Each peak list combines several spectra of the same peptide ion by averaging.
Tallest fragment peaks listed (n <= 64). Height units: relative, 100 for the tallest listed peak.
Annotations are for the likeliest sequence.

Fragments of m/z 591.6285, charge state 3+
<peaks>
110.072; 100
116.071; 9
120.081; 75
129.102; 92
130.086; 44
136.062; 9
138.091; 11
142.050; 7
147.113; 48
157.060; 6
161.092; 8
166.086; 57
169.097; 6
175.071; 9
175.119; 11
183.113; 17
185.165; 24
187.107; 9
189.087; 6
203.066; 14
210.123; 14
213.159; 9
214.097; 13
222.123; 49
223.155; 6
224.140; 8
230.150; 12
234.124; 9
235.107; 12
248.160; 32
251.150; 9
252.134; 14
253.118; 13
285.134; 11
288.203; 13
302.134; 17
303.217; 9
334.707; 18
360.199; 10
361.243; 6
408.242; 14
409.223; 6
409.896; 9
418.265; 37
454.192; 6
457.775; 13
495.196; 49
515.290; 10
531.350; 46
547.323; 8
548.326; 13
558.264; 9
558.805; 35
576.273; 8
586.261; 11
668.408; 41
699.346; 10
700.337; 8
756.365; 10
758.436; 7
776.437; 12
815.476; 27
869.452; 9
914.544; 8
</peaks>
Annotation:
- y1 +K, 147.113
- y2 +T, 248.160
- y3 +L, 361.243
- y4 +G, 418.265
- y5 +L, 531.350
- y6 +H, 668.408
- y6++, 334.707
- y7 +F, 815.476
- y7++, 408.242
- y8 +V, 914.544
- y8++, 457.775
- y9++ +D, 515.290
- y10++ +S, 558.805
- y1-H2O, 129.102
- y1-NH3, 130.086
- y2-H2O, 230.150
- y2-NH3++, 116.071
- int(SD-CO), 175.071
- int(SD), 203.066
- int(HL-CO), 223.155
- int(HL), 251.150
- int(FH), 285.134
- int(SDV), 302.134
- imm H, 110.072
- imm F, 120.081
Assignment: M[Oxidation]YMSKSDVFHLGLTK (low); MYM[Oxidation]SKSDVFHLGLTK (low)
Same sequence; the site is what is uncertain.

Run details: Sample origin: Escherichia coli. Fragmentation was carried out by HCD.